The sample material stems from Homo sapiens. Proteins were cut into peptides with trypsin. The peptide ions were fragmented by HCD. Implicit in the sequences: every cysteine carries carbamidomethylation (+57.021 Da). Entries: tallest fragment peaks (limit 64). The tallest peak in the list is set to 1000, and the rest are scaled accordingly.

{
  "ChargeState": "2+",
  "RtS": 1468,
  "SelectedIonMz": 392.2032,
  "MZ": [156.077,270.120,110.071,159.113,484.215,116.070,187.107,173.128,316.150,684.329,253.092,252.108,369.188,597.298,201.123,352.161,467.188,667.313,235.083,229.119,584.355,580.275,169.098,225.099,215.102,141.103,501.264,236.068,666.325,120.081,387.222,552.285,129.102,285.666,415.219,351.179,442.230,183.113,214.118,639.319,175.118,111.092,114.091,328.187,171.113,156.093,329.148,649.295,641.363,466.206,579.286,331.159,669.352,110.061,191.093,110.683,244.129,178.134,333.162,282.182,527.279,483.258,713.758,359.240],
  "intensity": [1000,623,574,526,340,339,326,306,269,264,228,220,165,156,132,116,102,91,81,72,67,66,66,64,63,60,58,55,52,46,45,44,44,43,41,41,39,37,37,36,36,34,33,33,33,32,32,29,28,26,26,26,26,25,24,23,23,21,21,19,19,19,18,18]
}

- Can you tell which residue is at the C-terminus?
  Histidine, H.

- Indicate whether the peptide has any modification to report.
  No, none.

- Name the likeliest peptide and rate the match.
  VSLDVNH (prob. 99%)

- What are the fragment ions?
  immonium H 110.071
y1 156.077
a2 159.113
b2-18 169.098
int(SL-28) 173.128
int(SL-18) 183.113
b2 187.107
int(SL) 201.123
int(VN) 214.118
int(DV) 215.102
int(LD) 229.119
y2-18 252.108
y2-17 253.092
y2 270.120
b3-18 282.182
int(SLD) 316.150
int(LDV) 328.187
int(DVN) 329.148
y3-18 351.179
y3-17 352.161
y3 369.188
a4 387.222
b4 415.219
int(LDVN) 442.230
y4-18 466.206
y4-17 467.188
y4 484.215
y5-18 579.286
y5-17 580.275
y5 597.298
y6-18 666.325
y6 684.329

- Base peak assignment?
  The peak at m/z 156.077 comes from y1, that is, the last residue (H), charge 1+.

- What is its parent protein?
  Heat shock protein beta-1 (HSPB1, P04792), residues 97 to 103.

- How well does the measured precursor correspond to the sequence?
  Taking 392.2034 as the calculated m/z, the error equals -0.5 ppm.